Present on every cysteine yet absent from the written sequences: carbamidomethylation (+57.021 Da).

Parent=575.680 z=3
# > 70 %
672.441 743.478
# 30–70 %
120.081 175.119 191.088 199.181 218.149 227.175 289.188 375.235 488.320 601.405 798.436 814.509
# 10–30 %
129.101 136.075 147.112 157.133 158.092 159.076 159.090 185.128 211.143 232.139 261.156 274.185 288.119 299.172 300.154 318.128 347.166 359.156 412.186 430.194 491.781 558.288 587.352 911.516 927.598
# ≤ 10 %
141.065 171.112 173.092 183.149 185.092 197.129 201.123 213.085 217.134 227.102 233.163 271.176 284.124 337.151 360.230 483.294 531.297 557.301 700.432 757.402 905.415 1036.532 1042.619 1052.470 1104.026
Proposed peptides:
1) LLAGGASLDLAAALLSLR 99%
PTMs: none | Formula: C77H137N21O23 | Calculated mass: 1724.0196 Da | Bond coverage: 11 of 17 | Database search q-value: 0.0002 | Taxon: Streptomyces rimosus | Measured neutral mass: 1724.018 Da | Residues the ladder does not order: A3-A6, S7-L8, S16-L17
Peak assignments: int AS-H2O = 141.065, int LA-CO = 157.133, y(1)-NH3+ = 158.092, int AS = 159.076, y(1)+ = 175.119, int LA = 185.128, a(2)+ = 199.181, int SL = 201.123, b(2)+ = 227.175, y(2)-NH3+ = 271.176, int LAGG = 299.172, int DLA = 300.154, y(3)+ = 375.235, b(6)+ = 483.294, y(4)+ = 488.320, y(5)+ = 601.405, y(6)+ = 672.441, y(7)+ = 743.478, b(9)+ = 798.436, y(8)+ = 814.509, b(10)+ = 911.516, y(9)+ = 927.598, y(10)+ = 1042.619

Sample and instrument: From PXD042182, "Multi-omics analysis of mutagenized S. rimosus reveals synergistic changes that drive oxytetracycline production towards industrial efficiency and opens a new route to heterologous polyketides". Sampled organism(s): Streptomyces rimosus subsp. rimosus. Conditions of this sample: material: cells. Proteins were proteolysed with trypsin. Measurements were performed with Q Exactive HF as the instrument. Multiply charged fragments may be listed at their singly charged m/z, since the data were charge-deconvoluted.